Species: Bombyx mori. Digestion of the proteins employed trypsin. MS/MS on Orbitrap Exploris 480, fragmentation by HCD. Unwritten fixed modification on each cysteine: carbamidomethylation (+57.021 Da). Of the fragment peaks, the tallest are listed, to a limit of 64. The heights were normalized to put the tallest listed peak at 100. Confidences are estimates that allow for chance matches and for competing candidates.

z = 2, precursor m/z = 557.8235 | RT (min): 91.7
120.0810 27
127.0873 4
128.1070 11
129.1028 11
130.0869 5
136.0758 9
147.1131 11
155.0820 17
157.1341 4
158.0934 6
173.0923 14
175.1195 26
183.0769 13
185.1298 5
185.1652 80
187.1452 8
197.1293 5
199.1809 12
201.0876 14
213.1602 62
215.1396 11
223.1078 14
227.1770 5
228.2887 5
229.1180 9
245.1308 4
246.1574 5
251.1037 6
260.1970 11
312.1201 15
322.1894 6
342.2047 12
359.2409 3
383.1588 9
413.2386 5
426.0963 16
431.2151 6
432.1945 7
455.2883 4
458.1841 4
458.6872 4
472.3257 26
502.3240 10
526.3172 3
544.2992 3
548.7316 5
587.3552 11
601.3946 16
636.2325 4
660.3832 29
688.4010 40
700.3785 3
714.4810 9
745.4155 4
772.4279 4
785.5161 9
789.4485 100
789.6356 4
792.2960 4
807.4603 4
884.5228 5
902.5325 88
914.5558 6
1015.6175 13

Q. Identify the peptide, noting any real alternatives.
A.
1. EAEALVEILK: very high, 99%

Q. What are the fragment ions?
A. 129.1028: y1-H2O; 130.0869: y1-NH3; 147.1131: y1; 173.0923: a2; 183.0769: b2-H2O; 201.0876: b2; 260.1970: y2; 312.1201: b3-H2O; 383.1588: b4-H2O; 502.3240: y4; 601.3946: y5; 714.4810: y6; 785.5161: y7; 914.5558: y8
Likely co-fragmented peptide: VLITTDLLAR (2+, m/z 557.84): 175.1195: y1; 213.1602: b2; 246.1574: y2; 359.2409: y3; 472.3257: y4; 587.3552: y5; 688.4010: y6; 789.4485: y7; 902.5325: y8; 1015.6175: y9